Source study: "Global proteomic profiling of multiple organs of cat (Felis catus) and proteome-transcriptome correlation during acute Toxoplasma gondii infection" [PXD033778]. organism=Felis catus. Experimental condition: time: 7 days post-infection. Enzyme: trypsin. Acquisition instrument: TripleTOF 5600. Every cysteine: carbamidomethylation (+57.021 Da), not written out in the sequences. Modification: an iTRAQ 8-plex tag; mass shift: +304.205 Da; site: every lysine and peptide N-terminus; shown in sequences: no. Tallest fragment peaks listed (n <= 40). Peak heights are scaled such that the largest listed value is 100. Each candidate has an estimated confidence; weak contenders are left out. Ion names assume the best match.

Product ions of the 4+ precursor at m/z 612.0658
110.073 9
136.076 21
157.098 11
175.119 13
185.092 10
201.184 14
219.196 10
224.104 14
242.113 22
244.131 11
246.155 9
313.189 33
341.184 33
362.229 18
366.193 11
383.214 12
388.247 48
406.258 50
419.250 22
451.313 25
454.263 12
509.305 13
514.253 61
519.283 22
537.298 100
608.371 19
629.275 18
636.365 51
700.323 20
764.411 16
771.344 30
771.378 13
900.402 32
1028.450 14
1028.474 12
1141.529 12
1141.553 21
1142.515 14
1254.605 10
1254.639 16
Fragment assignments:
| m/z | ion |
|---|---|
| 110.073 | imm(H) |
| 157.098 | int(GV) |
| 175.119 | y1 |
| 185.092 | int(SP) |
| 224.104 | int(PSG-H2O) |
| 242.113 | int(PSG) |
| 246.155 | y2 |
| 341.184 | int(PSGV) |
| 366.193 | y3-NH3 |
| 383.214 | y3 |
| 406.258 | b1 |
| 454.263 | int(PSGVI) |
| 509.305 | a2 |
| 514.253 | y4 |
| 519.283 | b2-H2O |
| 537.298 | b2 |
| 608.371 | a3 |
| 629.275 | y5 |
| 636.365 | b3 |
| 700.323 | y6 |
| 771.344 | y7 |
| 900.402 | y8 |
| 1028.450 | y9 |
| 1141.553 | y10 |
| 1254.639 | y11 |
Best candidate: TMVQSPSGVILQEAADMHAR (very strong)
Modified residues: only the fixed ones | Molecular formula: C96[13C]7H173N30[15N]O33S2 | Precursor mass error: -4.8 ppm | Share of listed intensity explained: 69% | Bond coverage: 14 of 19 | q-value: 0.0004 | Protein: SH3 domain-containing protein (DSP, A0ABI7XPD1) | Protein positions: 992-1011 | Protein's organism: Felis catus | Precursor neutral mass: 2444.234 Da | Residues the ladder does not order: Q4-V9